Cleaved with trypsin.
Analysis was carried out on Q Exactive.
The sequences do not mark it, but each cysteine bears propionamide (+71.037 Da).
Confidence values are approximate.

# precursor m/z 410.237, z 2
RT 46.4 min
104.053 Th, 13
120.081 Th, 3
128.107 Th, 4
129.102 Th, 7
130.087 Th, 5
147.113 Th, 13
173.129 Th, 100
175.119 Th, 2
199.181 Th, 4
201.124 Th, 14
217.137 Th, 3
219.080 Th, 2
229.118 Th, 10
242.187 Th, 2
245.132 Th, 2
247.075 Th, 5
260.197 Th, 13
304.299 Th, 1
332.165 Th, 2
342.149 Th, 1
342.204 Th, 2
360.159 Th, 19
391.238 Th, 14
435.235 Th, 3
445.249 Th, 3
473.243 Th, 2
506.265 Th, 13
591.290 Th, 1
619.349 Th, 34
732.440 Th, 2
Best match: SLLDMLK
Estimated confidence: near certain
Mods: none | Monoisotopic mass: 818.4572 Da | Matched intensity: 92% | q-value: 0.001 | Precursor neutral mass: 818.459 Da | Stretches of unproven order: none
Ions assigned:
173.129 a2
619.349 y5
360.159 int(LDM)
201.124 b2
391.238 y3
260.197 y2
506.265 y4
104.053 immonium M
147.113 y1
229.118 int(LD)
129.102 y1-H2O
130.087 y1-NH3
247.075 int(DM)
217.137 int(ML-CO)
219.080 int(DM-CO)
473.243 int(LLDM)
342.204 int(LLD)
242.187 y2-H2O
732.440 y6
245.132 int(ML)